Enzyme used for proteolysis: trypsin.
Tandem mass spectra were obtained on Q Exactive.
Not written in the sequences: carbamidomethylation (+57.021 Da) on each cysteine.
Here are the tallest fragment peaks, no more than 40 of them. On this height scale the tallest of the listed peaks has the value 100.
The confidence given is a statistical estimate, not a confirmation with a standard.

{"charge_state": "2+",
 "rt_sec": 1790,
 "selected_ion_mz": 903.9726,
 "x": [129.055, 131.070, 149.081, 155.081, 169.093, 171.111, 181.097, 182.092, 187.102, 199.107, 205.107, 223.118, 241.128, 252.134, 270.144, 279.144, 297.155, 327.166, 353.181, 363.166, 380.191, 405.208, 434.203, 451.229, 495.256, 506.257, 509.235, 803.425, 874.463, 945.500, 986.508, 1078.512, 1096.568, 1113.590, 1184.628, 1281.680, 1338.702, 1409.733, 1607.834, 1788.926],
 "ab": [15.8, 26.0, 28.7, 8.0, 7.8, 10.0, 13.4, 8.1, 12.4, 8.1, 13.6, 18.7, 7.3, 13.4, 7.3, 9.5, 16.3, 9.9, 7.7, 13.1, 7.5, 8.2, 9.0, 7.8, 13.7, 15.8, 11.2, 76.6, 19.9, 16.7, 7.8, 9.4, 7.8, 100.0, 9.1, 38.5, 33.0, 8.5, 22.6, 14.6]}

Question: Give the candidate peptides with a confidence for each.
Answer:
  QAPTAGPAPAAAPTVTSNGK [99%]

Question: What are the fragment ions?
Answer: 155.081 is internal GP, 171.111 is internal PT-28, 181.097 is internal PT-18, 182.092 is b2-18, 199.107 is internal PT, 252.134 is internal APT-18, 270.144 is internal APT, 279.144 is b3-18, 297.155 is b3, 327.166 is internal PTAG, 380.191 is b4-18, 405.208 is y4, 451.229 is b5-18, 495.256 is internal PTAGPA, 506.257 is y5, 509.235 is b6-17, 803.425 is y8, 874.463 is y9, 945.500 is y10, 986.508 is b12-18, 1096.568 is y12-17, 1113.590 is y12, 1184.628 is y13, 1281.680 is y14, 1338.702 is y15, 1409.733 is y16, 1607.834 is y18